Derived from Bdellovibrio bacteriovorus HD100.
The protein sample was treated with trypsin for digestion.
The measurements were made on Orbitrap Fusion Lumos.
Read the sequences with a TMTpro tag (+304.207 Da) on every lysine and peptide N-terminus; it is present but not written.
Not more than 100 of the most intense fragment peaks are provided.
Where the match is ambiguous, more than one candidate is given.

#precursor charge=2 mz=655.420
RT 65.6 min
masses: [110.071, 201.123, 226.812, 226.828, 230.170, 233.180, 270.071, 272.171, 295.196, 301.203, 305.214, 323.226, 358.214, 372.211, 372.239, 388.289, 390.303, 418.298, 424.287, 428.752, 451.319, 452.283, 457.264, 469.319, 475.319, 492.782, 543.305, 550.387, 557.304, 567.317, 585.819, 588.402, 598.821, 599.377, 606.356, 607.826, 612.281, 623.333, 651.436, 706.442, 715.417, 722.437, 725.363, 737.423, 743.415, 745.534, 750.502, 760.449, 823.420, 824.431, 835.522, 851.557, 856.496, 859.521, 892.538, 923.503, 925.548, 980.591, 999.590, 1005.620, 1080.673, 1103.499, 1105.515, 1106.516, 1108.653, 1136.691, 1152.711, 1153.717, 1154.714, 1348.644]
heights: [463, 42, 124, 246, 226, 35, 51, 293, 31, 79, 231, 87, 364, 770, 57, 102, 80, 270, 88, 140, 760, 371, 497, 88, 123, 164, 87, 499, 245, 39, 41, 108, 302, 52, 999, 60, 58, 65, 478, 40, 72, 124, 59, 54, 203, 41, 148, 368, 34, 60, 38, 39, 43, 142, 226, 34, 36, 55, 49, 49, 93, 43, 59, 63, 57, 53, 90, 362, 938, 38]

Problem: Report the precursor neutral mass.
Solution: Subtract 1.00728 from the m/z and multiply the result by 2: 1308.825 Da.

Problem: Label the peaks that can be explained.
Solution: 451.319 [y1], 550.387 [y2], 760.449 [b5], 418.298 [b1], 305.214 [whole tag], 892.538 [y6], 859.521 [b6], 722.437 [y4], 475.319 [b2], 588.402 [b3], 390.303 [a1], 835.522 [y5]

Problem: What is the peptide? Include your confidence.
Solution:
1) LGLGDVK, fairly high
Probably mixed in: FPGHLGAETVTVK/3 at m/z 655.39, with 606.356 [b3], 651.436 [y3], 743.415 [b4], 750.502 [y4], 856.496 [b5], 980.591 [y6], 1108.653 [y8]